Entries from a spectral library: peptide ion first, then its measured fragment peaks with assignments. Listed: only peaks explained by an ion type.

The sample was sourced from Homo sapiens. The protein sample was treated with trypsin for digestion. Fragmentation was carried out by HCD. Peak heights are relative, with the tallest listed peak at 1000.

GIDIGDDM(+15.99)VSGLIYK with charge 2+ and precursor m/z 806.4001
129.1017|46 y1-H2O
143.1175|355 a2
147.1128|79 y1
171.1127|298 b2
201.1237|496 int ID-CO
229.1176|53 int ID
286.1387|1000 b3
310.1752|458 y2
371.2279|93 int SGLI
423.2581|101 y3
593.3710|71 y5
680.3969|427 y6
779.4644|89 y7
1149.5784|270 y11-CH4SO
1156.5632|80 y10
1213.5731|676 y11
How sure: confident

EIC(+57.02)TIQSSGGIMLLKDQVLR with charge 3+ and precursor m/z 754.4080
101.0715|185 Q immonium
133.0432|616 C(cam) immonium
175.1191|185 y1
215.1391|1000 a2
216.0981|284 int QS
225.1232|178 b2-H2O
228.1344|188 int QV
242.1499|185 int IQ
243.1336|258 b2
244.0748|157 int C(+57.02)T-H2O
262.0857|218 int C(+57.02)T
385.1539|364 b3-H2O
486.2008|315 b4-H2O
515.3308|209 y4
630.3594|220 y5
715.4150|240 y13²⁺
758.4589|239 y6
758.9299|818 y14²⁺
813.9525|293 y15-H2O²⁺
814.4488|761 y15-NH3²⁺
822.9592|917 y15²⁺
871.5364|237 y7
879.5030|406 y16²⁺
930.0246|324 y17²⁺
984.6232|191 y8
1010.0421|324 y18²⁺
1010.5402|439 y18²⁺+i
How sure: confident